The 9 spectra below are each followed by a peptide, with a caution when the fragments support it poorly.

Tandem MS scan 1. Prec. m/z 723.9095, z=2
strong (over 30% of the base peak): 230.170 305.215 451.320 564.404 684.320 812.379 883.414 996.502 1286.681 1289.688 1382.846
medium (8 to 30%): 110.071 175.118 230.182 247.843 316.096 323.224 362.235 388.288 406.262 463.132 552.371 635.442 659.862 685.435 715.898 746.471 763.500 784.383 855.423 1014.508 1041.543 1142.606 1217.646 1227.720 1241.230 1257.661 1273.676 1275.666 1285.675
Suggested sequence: [+304.2071]-TM[+31.9898]DQALK[+304.2071] [fairly confident]
Annotation: 451.320: y1; 564.404: y2; 635.442: y3; 763.500: y4; 406.262: b1; 684.320: b3; 812.379: b4; 883.414: b5; 996.502: b6; 746.471: y4-NH3; 784.383: a4; 855.423: a5; 305.215: cleaved tag

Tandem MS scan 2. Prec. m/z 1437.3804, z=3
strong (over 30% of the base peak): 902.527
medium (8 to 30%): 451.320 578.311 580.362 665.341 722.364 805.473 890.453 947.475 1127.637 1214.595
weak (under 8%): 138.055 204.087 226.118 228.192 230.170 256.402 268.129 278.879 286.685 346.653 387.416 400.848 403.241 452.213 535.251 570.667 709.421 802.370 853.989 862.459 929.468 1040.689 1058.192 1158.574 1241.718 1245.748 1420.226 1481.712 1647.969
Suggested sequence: [+304.2071]-TGDSGPAGP[+15.9949]PGPP[+15.9949]GP[+15.9949]P[+15.9949]GPPGPPSGGYDFSFLPQPPQEK[+304.2071] [doubtful] / [+304.2071]-TGDSGPAGP[+15.9949]PGP[+15.9949]PGPP[+15.9949]GPP[+15.9949]GPPSGGYDFSFLPQPPQEK[+304.2071] [doubtful] / [+304.2071]-TGDSGPAGPP[+15.9949]GP[+15.9949]PGP[+15.9949]P[+15.9949]GPPGPPSGGYDFSFLPQPPQEK[+304.2071] [doubtful]
These differ only in where the modification sits.
Annotation, assuming the first: 451.320: y1; 580.362: y2; 805.473: y4; 403.241: y4++; 902.527: y5; 1127.637: y7; 578.311: b3; 665.341: b4; 722.364: b5; 890.453: b7; 947.475: b8; 1214.595: b11; 1481.712: b14; 929.468: b8-H2O; 862.459: a7; 226.118: internal PQ; 268.129: internal GP[+15.9949]P; 452.213: internal PPQE; 535.251: internal P[+15.9949]PGPP[+15.9949]G

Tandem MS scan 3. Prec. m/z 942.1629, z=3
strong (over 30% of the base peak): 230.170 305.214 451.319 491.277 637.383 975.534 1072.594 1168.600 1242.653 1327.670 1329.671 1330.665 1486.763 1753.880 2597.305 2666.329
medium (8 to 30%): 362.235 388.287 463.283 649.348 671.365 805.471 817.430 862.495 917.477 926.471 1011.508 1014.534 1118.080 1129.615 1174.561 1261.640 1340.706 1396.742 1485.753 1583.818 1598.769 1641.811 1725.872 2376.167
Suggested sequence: [+304.2071]-GETGPAGRP[+15.9949]GEVGPP[+15.9949]GPP[+15.9949]GPAGEK[+304.2071] [leaning]
Annotation: 451.319: y1; 637.383: y3; 805.471: y5; 862.495: y6; 975.534: y7; 1072.594: y8; 1129.615: y9; 1242.653: y10; 1396.742: y12; 362.235: b1; 491.277: b2; 649.348: b4; 817.430: b6; 1329.671: b11; 1485.753: b13; 463.283: a2; 305.214: cleaved tag; 1330.665: b11 M+1; 1486.763: b13 M+1

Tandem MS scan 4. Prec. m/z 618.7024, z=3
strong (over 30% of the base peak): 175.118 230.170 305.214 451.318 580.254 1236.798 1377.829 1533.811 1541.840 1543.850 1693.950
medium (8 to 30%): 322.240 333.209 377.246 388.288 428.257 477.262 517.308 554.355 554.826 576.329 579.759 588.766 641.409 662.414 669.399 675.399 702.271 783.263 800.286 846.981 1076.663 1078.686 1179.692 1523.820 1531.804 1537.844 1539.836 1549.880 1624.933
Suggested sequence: [+304.2071]-GDVVK[+304.2071]TEGATLR [confident]
Annotation: 175.118: y1; 517.308: y5; 1179.692: y8; 1377.829: y10; 477.262: b2; 576.329: b3; 675.399: b4; 554.355: b5++; 669.399: b7++; 1549.880: b10-NH3; 305.214: cleaved tag

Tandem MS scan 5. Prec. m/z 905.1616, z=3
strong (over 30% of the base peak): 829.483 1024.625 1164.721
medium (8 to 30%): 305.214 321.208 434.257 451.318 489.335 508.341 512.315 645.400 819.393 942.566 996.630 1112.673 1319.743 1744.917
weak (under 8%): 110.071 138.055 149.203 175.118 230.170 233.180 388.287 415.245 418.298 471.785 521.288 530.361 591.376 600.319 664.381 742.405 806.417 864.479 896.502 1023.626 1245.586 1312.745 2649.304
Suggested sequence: [+304.2071]-ESAK[+304.2071]PC[+45.9877]EAEGILPSHGK[+304.2071] as its M+2 isotope [fairly confident]
Annotation: 451.318: y1; 508.341: y2; 645.400: y3; 829.483: y5; 415.245: y5++; 942.566: y6; 471.785: y6++; 1112.673: y8; 1312.745: y10; 434.257: b1; 521.288: b2; 1024.625: b4; 996.630: a4; 530.361: internal K[+304.2071]P; 591.376: internal SAK[+304.2071]; 110.071: immonium H; 305.214: cleaved tag

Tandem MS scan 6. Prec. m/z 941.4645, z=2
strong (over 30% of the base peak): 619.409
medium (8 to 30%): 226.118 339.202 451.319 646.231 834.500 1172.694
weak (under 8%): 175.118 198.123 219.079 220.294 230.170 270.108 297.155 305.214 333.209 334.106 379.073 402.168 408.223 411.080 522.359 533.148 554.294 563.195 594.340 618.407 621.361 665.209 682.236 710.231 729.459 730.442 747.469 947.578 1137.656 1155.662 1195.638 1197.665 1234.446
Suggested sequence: M[+15.9949]ADC[+45.9877]GGLPQISQPAK[+304.2071] [fairly confident]
Annotation: 451.319: y1; 522.359: y2; 619.409: y3; 747.469: y4; 834.500: y5; 947.578: y6; 1172.694: y8; 219.079: b2; 334.106: b3; 710.231: b7; 729.459: y4-H2O; 730.442: y4-NH3; 1155.662: y8-NH3; 270.108: b3-CH4SO; 533.148: b6-CH4SO; 646.231: b7-CH4SO; 682.236: a7; 198.123: internal PQ-CO; 226.118: internal PQ; 297.155: internal QPA; 339.202: internal LPQ; 379.073: internal DC[+45.9877]GG; 554.294: internal PQISQ; 305.214: cleaved tag

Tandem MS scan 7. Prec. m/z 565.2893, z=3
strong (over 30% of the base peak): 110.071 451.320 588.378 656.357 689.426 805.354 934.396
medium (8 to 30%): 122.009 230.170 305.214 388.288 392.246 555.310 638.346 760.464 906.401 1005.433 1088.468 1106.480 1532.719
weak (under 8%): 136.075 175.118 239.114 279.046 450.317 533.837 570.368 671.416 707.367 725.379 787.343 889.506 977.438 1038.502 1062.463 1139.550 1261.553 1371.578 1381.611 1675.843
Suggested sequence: [+304.2071]-SYTC[+45.9877]EATHK[+304.2071] [fairly confident]
Annotation: 451.320: y1; 588.378: y2; 689.426: y3; 760.464: y4; 889.506: y5; 1038.502: y6; 1139.550: y7; 392.246: b1; 555.310: b2; 656.357: b3; 805.354: b4; 934.396: b5; 1005.433: b6; 1106.480: b7; 570.368: y2-H2O; 671.416: y3-H2O; 638.346: b3-H2O; 787.343: b4-H2O; 1088.468: b7-H2O; 906.401: a5; 977.438: a6; 239.114: internal TH; 279.046: internal C[+45.9877]E; 110.071: immonium H; 136.075: immonium Y; 305.214: cleaved tag

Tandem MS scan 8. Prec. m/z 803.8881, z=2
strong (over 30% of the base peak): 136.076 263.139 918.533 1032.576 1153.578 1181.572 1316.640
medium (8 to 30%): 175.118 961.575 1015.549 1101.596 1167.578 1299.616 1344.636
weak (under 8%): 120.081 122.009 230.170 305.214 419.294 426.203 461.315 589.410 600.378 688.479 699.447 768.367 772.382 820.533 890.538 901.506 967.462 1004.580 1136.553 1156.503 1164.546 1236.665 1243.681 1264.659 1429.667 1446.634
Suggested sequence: [+304.2071]-RGVVSDNC[+45.9877]YPF [fairly confident]
Annotation: 263.139: y2; 426.203: y3; 461.315: b1; 918.533: b6; 1032.576: b7; 1181.572: b8; 1344.636: b9; 600.378: b3-NH3; 699.447: b4-NH3; 901.506: b6-NH3; 1015.549: b7-NH3; 1164.546: b8-NH3; 589.410: a3; 890.538: a6; 1004.580: a7; 1153.578: a8; 1316.640: a9; 120.081: immonium F; 136.076: immonium Y; 305.214: cleaved tag

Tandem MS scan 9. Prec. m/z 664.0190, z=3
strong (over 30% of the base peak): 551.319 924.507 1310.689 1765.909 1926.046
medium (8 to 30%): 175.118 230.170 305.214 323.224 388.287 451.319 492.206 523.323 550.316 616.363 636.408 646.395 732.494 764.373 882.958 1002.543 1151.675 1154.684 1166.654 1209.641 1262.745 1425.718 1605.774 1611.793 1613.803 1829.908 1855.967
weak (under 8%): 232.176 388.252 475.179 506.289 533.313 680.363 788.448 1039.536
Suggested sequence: [+304.2071]-M[+15.9949]LDTAVDK[+304.2071]PC[+45.9877]AR [fairly confident]
Annotation: 175.118: y1; 492.206: y4; 924.507: y5; 1039.536: y6; 1209.641: y8; 1310.689: y9; 1425.718: y10; 680.363: b3; 475.179: y4-NH3; 616.363: b3-CH4SO; 788.448: b5-CH4SO; 1002.543: b7-CH4SO; 305.214: cleaved tag

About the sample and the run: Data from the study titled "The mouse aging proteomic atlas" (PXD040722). Sample: Mus musculus. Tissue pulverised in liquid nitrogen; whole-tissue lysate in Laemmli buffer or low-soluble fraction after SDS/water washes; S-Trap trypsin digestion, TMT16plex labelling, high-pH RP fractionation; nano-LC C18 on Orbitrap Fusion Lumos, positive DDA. Proteins were digested with trypsin. The experiment used Orbitrap Fusion Lumos as its mass spectrometer.